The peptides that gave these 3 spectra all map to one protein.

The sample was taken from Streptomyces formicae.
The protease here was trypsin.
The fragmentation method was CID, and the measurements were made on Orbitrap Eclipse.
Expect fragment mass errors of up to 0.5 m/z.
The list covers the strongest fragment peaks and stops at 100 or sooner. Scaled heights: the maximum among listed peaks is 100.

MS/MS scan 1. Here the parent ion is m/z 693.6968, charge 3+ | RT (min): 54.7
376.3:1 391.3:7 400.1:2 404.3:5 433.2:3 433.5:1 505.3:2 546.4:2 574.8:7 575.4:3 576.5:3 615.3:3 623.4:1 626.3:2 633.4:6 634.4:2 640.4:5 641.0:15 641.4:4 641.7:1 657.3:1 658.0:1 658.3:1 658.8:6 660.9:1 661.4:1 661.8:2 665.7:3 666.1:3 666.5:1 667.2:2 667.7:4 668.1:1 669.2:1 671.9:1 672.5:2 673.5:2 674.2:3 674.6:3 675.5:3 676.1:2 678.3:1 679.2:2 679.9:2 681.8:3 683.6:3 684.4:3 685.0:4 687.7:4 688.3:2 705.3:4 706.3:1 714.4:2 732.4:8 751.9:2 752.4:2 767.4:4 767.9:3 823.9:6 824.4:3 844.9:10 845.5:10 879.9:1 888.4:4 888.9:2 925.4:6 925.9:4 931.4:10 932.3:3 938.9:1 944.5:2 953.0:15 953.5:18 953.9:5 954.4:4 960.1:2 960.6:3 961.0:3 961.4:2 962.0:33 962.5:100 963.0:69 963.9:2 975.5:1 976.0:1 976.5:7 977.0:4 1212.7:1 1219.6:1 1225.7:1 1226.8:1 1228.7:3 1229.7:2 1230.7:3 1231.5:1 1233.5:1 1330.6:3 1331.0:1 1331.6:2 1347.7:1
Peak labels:
391.3 → y3
705.3 → y6
931.4 → y8
674.2 → y11 2+
767.4 → y13 2+
823.9 → y14 2+
546.4 → b2
633.4 → b3
732.4 → b4
751.9 → b10 2+
844.9 → b12 2+
953.5 → b14 2+
1330.6 → y11-NH3
615.3 → b3-H2O
1228.7 → b8-NH3
634.4 → b3 iso1
706.3 → y6 iso1
932.3 → y8 iso1
1229.7 → b8-NH3 iso1
Hits:
- [TMTpro]-QLSVPYRPEQGESER	0.99

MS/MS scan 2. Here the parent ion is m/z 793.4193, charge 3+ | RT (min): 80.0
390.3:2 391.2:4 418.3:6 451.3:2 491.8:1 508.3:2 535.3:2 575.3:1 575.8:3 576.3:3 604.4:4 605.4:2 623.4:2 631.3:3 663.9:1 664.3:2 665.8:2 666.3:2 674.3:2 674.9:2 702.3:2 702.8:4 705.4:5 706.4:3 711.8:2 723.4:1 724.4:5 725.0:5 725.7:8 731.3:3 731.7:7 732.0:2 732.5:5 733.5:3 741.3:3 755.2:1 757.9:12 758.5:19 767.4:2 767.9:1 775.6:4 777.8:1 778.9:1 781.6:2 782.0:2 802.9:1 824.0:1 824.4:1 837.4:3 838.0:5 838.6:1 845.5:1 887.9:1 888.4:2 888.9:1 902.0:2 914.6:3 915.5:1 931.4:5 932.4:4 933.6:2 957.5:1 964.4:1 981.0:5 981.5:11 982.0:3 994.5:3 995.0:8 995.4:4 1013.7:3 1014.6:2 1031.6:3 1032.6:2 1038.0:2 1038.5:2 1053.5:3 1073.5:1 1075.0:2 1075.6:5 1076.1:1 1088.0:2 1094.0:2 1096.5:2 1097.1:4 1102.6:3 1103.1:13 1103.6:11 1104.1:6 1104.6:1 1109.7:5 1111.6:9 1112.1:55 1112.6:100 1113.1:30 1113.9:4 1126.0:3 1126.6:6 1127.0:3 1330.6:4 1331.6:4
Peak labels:
391.2 → y3
705.4 → y6
931.4 → y8
767.4 → y13 2+
981.0 → y16 2+
418.3 → b1
604.4 → b2
1031.6 → b6
994.5 → b14 2+
1103.1 → b16 2+
758.5 → y13-H2O 2+
914.6 → b5-H2O
1013.7 → b6-H2O
1111.6 → b7-NH3
605.4 → b2 iso1
706.4 → y6 iso1
915.5 → b5-H2O iso1
1032.6 → b6 iso1
Hits:
- [TMTpro]-LWQLSVPYRPEQGESER	0.99

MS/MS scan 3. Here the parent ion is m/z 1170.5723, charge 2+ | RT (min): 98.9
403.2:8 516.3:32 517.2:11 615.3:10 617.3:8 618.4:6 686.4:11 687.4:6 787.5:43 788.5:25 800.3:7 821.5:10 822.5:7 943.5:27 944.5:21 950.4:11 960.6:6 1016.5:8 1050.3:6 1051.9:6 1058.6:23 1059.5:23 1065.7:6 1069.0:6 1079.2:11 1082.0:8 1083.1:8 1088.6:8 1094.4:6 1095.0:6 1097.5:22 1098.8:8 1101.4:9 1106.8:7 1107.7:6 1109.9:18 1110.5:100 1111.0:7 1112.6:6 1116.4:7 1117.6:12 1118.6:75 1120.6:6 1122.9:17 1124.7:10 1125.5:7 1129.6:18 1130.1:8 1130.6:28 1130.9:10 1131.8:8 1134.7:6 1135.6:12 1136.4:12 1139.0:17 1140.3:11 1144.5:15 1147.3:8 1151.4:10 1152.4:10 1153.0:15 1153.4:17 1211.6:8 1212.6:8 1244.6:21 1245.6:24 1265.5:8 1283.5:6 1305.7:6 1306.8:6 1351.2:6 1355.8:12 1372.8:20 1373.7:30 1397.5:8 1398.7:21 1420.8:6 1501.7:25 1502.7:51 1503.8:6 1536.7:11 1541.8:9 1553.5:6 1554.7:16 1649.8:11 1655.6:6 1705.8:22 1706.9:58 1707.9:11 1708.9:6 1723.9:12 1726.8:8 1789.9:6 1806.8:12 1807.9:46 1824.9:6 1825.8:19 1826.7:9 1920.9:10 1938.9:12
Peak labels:
516.3 → y4
615.3 → y5
686.4 → y6
787.5 → y7
943.5 → y9
1058.6 → y10
1129.6 → y11
1244.6 → y12
1372.8 → y13
1501.7 → y14
1705.8 → y16
960.6 → y18 2+
1097.5 → y21 2+
1211.6 → b11
1397.5 → b13
1824.9 → b18
1112.6 → y11-NH3
1789.9 → y17-NH3
1059.5 → y20-H2O 2+
617.3 → b6-H2O
821.5 → b8-H2O
950.4 → b9-H2O
1265.5 → b12-NH3
1536.7 → b15-NH3
1920.9 → b19-NH3
1806.8 → y17 or b18-H2O
517.2 → y4 iso1
687.4 → y6 iso1
788.5 → y7 iso1
822.5 → b8-H2O iso1
Hits:
- FGSELTGFEQDADGVTAVLLDR	0.99

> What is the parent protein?
Monooxygenase (KY5_6676, A0A291QJQ1).

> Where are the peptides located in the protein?
FGSELTGFEQDADGVTAVLLDR (134-155), LWQLSVPYRPEQGESER (232-248), QLSVPYRPEQGESER (234-248).

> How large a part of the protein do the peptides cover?
Covered residues: 39/571 (7%).